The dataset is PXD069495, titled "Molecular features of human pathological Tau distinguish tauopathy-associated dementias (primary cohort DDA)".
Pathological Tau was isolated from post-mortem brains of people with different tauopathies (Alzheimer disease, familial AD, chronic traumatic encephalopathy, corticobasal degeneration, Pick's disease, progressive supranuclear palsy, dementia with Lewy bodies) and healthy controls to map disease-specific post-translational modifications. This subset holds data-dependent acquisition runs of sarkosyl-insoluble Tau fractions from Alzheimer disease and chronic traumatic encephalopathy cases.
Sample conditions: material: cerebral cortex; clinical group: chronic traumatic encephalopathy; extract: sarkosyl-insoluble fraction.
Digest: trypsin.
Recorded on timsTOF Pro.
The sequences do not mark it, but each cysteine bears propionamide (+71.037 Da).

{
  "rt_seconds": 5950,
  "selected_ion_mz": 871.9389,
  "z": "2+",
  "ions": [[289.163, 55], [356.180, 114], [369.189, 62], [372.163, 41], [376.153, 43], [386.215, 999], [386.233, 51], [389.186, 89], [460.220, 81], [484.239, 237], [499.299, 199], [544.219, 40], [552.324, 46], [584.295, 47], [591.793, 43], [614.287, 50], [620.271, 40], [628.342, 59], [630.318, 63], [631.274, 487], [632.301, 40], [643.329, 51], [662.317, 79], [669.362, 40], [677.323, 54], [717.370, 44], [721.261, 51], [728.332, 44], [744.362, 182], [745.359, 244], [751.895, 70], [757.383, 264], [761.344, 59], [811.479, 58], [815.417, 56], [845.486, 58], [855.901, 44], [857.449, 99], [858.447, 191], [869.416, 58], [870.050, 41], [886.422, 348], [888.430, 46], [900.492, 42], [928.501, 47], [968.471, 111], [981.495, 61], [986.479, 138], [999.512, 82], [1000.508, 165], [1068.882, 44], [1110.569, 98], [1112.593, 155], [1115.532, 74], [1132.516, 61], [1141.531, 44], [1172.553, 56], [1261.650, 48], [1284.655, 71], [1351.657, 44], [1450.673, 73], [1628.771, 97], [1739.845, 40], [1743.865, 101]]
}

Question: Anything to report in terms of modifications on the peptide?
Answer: Yes; acetylation on the N-terminus and oxidation on M5.

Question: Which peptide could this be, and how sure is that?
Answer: (+42.01)-AELQM(+15.99)LLEEEIPGGR (secure)

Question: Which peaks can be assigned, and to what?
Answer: 289.163 (y3), 356.180 (b3), 369.189 (y4-NH3), 386.215 (y4), 389.186 (int LQM(+15.99)), 484.239 (b4), 499.299 (y5), 628.342 (y6), 630.318 (y11 2+), 631.274 (b5), 744.362 (b6), 757.383 (y7), 815.417 (y14 2+), 857.449 (b7), 886.422 (y8), 968.471 (b8-H2O), 981.495 (y9-H2O), 986.479 (b8), 999.512 (y9), 1112.593 (y10), 1115.532 (b9)